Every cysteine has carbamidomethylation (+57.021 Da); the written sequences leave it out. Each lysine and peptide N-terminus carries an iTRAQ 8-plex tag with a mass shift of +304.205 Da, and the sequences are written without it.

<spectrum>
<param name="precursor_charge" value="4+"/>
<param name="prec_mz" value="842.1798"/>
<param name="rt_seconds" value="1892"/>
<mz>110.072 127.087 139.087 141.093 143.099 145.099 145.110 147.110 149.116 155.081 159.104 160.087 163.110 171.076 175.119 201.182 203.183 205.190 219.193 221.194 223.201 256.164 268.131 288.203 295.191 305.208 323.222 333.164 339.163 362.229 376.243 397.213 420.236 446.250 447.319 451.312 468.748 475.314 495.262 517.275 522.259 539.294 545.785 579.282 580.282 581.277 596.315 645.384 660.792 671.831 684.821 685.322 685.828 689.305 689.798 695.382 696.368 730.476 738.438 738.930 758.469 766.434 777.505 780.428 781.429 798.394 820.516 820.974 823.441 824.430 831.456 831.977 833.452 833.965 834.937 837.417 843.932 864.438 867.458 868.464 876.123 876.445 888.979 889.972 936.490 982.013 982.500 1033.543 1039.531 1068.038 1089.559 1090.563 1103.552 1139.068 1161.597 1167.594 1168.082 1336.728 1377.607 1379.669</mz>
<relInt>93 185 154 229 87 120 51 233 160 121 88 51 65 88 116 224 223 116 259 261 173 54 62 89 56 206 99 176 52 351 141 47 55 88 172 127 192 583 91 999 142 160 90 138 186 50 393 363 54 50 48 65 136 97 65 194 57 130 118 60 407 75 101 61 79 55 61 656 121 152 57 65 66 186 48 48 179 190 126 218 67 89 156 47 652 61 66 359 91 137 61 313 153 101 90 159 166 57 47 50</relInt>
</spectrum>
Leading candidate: GLP(+15.99)GIP(+15.99)GKDGENGEDGAAGPP(+15.99)GAVGPP(+15.99)GPR
Confidence: 65%
Precursor neutral mass: 3364.690 Da
Interpreted peaks: 175.119 (y1), 539.294 (y5), 596.315 (y6), 695.382 (y7), 823.441 (y9), 936.490 (y10), 468.748 (y10++), 1033.543 (y11), 517.275 (y11++), 1090.563 (y12), 545.785 (y12++), 1161.597 (y13), 362.229 (b1), 475.314 (b2), 645.384 (b4), 758.469 (b5), 738.438 (b9++), 579.282 (y6-NH3), 447.319 (a2), 730.476 (a5), 127.087 (internal GP-CO), 155.081 (internal GP), 171.076 (internal P(+15.99)G), 268.131 (internal GPP(+15.99)), 339.163 (internal AGPP(+15.99))

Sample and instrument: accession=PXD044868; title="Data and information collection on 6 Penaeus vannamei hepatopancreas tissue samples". Sample: Penaeus vannamei. Digest: trypsin. Instrument of acquisition: Q Exactive HF.